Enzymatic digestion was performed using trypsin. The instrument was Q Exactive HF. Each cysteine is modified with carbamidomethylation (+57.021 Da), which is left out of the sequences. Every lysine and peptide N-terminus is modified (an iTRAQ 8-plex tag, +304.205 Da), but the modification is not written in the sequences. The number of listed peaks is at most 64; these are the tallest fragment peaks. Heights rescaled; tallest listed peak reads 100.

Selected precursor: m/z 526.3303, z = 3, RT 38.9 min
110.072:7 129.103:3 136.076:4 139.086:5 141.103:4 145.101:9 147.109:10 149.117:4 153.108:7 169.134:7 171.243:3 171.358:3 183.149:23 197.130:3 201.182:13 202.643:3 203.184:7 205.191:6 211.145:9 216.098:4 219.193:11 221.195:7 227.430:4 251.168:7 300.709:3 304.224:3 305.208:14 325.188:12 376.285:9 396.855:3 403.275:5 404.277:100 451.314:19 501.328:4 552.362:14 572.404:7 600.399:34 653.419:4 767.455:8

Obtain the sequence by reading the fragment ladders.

From precursor m/z 526.3303 and charge 3+, the neutral mass comes to 1575.969 Da.

The y ions, taken from the C-terminus, build up from water plus a proton (19.018):
y1 451.314: +432.296 = K(+304.21)
y2 552.362: +101.048 = T
y3 653.419: +101.057 = T
y4 767.455: +114.036 = N
Step from the final y ion to the whole peptide (MH+): 809.52 = residues left unassigned

b ladder, starting at 1.007 for a proton, read from the N-terminus:
b1 404.277: +403.270 = V with the terminal +304.21
b2 501.328: +97.051 = P
b3 600.399: +99.071 = V

From b 600.399, y 767.455 and the neutral mass: 210.13 = a gap (could be L/I + P, in either order)

Sequence with mass gaps: VPV(210.13 Da)NTTK.

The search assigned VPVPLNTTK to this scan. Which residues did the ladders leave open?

Gap 210.13 -> PL (210.137)
Peptide mass: 1575.981 Da (calculated).

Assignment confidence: 99%
Matched peaks:
183.149  int PL-CO
211.145  int PL
216.098  int NT
305.208  intact tag
376.285  a1
404.277  b1
451.314  y1
501.328  b2
552.362  y2
572.404  a3
600.399  b3
653.419  y3
767.455  y4